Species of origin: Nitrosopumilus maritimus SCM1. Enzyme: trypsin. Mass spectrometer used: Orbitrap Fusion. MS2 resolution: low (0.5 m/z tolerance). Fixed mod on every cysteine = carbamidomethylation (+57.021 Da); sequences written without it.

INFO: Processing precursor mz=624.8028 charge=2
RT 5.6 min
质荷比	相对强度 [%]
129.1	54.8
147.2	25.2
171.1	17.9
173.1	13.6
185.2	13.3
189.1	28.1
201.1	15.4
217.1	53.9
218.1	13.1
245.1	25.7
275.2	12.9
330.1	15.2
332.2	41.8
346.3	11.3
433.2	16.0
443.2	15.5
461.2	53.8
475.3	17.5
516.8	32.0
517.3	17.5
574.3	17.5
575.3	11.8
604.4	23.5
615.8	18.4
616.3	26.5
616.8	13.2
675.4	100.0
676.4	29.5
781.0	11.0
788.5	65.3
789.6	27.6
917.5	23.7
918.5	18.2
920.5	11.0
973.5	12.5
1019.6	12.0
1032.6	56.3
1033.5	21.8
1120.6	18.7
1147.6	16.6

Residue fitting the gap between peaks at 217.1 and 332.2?
The observed gap, 115.1, agrees with the residue mass of aspartate (D), 115.0.

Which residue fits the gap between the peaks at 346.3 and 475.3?
Spacing 129.0 -> glutamate (E), residue mass 129.0.

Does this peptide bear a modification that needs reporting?
None to report.

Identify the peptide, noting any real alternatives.
1) TDDEIAEEAKK | 99%

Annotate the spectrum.
129.1 [y1-H2O]; 147.2 [y1]; 189.1 [a2]; 217.1 [b2]; 275.2 [y2]; 332.2 [b3]; 346.3 [y3]; 433.2 [a4]; 443.2 [b4-H2O]; 461.2 [b4]; 475.3 [y4]; 516.8 [y9++]; 574.3 [b5]; 604.4 [y5]; 615.8 [p-H2O++]; 675.4 [y6]; 676.4 [y6 M+1]; 788.5 [y7]; 789.6 [y7 M+1]; 917.5 [y8]; 1032.6 [y9]; 1033.5 [y9 M+1]; 1147.6 [y10]

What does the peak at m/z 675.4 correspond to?
The peak at m/z 675.4 belongs to y6, i.e. the last 6 residues (AEEAKK), charge 1+.

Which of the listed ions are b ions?
b2, b3, b4 and b5.

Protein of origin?
Myo-inositol-1-phosphate synthase (Nmar_0649, A9A3B6), residues 118 to 128.